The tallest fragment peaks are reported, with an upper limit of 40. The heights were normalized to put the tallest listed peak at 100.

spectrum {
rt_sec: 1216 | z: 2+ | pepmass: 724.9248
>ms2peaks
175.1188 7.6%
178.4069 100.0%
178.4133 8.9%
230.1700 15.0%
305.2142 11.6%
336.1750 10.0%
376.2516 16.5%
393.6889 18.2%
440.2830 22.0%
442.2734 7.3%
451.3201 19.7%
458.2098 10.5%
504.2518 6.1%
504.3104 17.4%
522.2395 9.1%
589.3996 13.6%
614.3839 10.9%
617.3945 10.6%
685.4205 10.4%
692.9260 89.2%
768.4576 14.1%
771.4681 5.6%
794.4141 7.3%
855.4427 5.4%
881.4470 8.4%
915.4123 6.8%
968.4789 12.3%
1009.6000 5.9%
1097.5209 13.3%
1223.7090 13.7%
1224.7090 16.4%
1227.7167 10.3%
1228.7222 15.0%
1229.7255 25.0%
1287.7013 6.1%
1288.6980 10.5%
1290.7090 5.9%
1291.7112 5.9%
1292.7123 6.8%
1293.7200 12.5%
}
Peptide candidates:
* (+304.21)-AQIM(+15.99)AYK(+304.21) | confident, 99%
Mods: a TMTpro tag on the N-terminus, oxidation on M4 and a TMTpro tag on K7 | Share of listed intensity explained: 36% | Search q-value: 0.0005 | Species: Homo sapiens | Precursor neutral mass: 1447.835 Da | Order not fixed by the main ion series: none
Assigned peaks: 692.9260 is p-CH4SO²⁺ | 451.3201 is y_1 | 504.3104 is b_2 | 376.2516 is b_1 | 768.4576 is y_4-CH4SO | 589.3996 is a_3 | 305.2142 is whole tag | 614.3839 is y_2 | 617.3945 is b_3 | 685.4205 is y_3 | 1009.6000 is y_6-CH4SO | 771.4681 is b_5-CH4SO

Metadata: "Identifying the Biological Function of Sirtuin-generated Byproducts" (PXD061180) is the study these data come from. Biological source: Homo sapiens. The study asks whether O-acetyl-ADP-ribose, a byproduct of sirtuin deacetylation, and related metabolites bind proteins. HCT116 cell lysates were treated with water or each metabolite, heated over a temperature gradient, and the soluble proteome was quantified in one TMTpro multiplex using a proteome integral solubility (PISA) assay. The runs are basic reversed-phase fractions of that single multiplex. Sample details: strain: HCT116; material: cell lysate; extract: soluble fraction after 48-58 °C heat gradient; multiplexed treatments: water control, O-acetyl-ADP-ribose, ADP-ribose, nicotinamide, NAD, AMP (1 mM each). Digestion protease: trypsin. MS/MS on Orbitrap Fusion Lumos, fragmentation by HCD.